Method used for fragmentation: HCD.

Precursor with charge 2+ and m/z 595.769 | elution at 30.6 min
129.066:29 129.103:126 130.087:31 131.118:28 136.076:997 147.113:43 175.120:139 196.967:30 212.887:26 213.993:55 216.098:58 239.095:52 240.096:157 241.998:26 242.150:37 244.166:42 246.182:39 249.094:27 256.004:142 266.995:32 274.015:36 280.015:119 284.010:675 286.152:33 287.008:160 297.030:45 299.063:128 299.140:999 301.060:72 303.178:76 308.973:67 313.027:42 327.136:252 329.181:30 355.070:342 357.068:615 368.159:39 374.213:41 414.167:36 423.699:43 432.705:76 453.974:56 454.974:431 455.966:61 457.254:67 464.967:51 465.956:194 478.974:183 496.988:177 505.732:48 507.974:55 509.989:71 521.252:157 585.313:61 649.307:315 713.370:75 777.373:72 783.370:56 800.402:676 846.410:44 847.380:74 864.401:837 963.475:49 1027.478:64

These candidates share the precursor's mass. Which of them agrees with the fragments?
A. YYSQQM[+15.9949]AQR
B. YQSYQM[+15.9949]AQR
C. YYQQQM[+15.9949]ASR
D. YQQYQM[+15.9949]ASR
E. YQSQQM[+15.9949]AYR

Chosen: A (YYSQQM[+15.9949]AQR).

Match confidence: near certain, 99%
Ions assigned: 136.076 (immonium Y); 175.120 (y1); 216.098 (internal SQ); 286.152 (y2-17); 299.140 (a2); 303.178 (y2); 327.136 (b2); 374.213 (y3); 414.167 (b3); 423.699 (y7-18^2); 432.705 (y7^2); 457.254 (y4-64); 521.252 (y4); 585.313 (y5-64); 649.307 (y5); 713.370 (y6-64); 777.373 (y6); 800.402 (y7-64); 847.380 (y7-17); 864.401 (y7); 1027.478 (y8)